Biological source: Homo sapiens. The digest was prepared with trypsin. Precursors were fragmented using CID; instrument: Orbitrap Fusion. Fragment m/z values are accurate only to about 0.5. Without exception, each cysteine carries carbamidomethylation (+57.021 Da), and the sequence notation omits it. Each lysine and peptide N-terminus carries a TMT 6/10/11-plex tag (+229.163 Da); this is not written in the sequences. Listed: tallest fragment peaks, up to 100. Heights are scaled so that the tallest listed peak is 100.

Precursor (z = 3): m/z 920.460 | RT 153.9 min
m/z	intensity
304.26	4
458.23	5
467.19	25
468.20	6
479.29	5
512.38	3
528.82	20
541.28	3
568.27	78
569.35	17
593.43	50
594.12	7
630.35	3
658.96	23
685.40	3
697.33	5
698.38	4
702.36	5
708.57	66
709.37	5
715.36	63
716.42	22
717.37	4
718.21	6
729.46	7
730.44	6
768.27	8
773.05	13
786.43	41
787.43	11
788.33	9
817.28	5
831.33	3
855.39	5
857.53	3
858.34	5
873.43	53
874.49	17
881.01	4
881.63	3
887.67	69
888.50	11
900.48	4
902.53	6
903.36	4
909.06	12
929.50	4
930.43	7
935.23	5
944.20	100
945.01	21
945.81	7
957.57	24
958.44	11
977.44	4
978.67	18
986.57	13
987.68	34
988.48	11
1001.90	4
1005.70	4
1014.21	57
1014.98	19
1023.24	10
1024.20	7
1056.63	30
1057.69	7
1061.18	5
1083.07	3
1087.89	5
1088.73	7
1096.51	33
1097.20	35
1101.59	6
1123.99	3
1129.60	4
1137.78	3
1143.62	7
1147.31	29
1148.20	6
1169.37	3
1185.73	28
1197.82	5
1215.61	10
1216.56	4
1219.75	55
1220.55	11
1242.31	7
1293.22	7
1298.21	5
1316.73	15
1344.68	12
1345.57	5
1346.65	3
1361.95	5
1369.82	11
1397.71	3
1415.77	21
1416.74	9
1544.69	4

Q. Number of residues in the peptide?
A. 22 residues in total.

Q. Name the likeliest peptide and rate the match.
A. ISAEVEVVEMVENDISAFTYER
Confidence in the match: 99%

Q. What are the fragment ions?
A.
304.26 → y2
467.19 → y3
468.20 → y3 isotope
528.82 → b8++
568.27 → y4
569.35 → y4 isotope
593.43 → b9++
630.35 → b4
658.96 → b10++
697.33 → y5-H2O
708.57 → b11++
715.36 → y5
716.42 → y5 isotope
729.46 → b5
773.05 → b12++
786.43 → y6
787.43 → y6 isotope
855.39 → y7-H2O
873.43 → y7
874.49 → y7 isotope
887.67 → b14++
944.20 → b15++
957.57 → b7
958.44 → b7 isotope
978.67 → b16-H2O++
986.57 → y8
987.68 → b16++
1014.21 → b17-H2O++
1023.24 → b17++
1056.63 → b8
1057.69 → b8 isotope
1096.51 → b18++
1101.59 → y9
1147.31 → b19++
1185.73 → b9
1215.61 → y10
1216.56 → y10 isotope
1219.75 → b20-H2O++
1293.22 → b21++
1316.73 → b10
1344.68 → y11
1345.57 → y11 isotope
1415.77 → b11
1416.74 → b11 isotope

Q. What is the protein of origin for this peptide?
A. Solute carrier family 12 member 7 (SLC12A7, Q9Y666), residues 904 to 925.

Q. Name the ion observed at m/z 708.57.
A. It is b11++ at m/z 708.57: the first 11 residues (ISAEVEVVEMV), charge 2+.

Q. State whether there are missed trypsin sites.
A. No missed cleavages.